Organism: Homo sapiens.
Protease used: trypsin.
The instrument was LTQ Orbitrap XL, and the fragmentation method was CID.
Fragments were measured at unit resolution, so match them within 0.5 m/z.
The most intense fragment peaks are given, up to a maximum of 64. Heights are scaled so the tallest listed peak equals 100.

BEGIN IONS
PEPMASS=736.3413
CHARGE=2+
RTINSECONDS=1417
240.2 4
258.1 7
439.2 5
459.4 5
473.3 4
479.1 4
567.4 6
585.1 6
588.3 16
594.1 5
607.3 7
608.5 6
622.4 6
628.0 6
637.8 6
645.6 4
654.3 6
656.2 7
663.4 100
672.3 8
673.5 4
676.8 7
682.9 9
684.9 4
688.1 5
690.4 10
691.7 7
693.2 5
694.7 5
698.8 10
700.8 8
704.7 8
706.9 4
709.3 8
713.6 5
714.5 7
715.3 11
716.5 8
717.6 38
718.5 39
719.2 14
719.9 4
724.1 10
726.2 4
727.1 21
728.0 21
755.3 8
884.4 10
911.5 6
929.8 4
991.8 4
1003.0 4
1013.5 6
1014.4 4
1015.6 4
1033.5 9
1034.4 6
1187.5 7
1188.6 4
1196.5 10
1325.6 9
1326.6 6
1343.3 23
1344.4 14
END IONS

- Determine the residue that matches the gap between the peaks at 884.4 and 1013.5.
  Observed 129.1, residue mass 129.0, matched to glutamate (E).

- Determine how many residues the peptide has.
  The peptide has 13 residues.

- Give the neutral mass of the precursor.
  1470.668 Da, the result of (m/z minus 1.00728) times 2.

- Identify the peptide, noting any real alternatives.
  1. KGVC(+71.04)EETSGAYEK, fairly high

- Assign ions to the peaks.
  663.4 is b12++ or y12-H2O++, 727.1 is p-H2O++, 588.3 is b5, 1196.5 is b11, 884.4 is y8, 1325.6 is b12, 1033.5 is b10, 672.3 is y12++, 755.3 is y7, 258.1 is y2-H2O, 1187.5 is y10, 1013.5 is y9, 654.3 is y6, 1034.4 is b10 iso1, 459.4 is b4, 439.2 is y3, 1188.6 is y10 iso1, 1014.4 is y9 iso1

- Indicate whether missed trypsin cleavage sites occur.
  Missed cleavages: 1; C-terminal to K1.